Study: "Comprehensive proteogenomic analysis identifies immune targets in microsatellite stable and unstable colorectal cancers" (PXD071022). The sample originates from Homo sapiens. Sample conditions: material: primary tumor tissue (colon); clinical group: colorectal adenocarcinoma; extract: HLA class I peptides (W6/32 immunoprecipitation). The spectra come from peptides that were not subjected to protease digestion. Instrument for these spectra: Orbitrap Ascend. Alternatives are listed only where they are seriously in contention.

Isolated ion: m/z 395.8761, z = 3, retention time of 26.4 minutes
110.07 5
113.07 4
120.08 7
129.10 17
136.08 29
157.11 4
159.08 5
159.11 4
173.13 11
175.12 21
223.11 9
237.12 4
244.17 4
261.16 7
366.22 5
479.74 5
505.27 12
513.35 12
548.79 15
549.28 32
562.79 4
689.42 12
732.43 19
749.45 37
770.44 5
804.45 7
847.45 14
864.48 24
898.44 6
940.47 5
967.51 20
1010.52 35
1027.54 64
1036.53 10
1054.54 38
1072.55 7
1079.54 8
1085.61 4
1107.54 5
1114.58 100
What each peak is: y8 1114.58, y7 1027.54, y5 749.45, y7-NH3 1010.52, y8-NH3 2+ 549.28, imm. Y 136.08, y6 864.48, y1 175.12, y5-NH3 732.43, y8-H2O 2+ 548.79, y6-NH3 847.45, y7-H2O 2+ 505.27, b2 159.08, y1-H2O 157.11, y3 2+ 244.17
Suggested sequence: ASYDYVRRR, 99%
Monoisotopic mass: 1184.6051 Da
Precursor mass error: +1.2 ppm
Explained intensity: 65%
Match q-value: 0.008
Protein's organism: Homo sapiens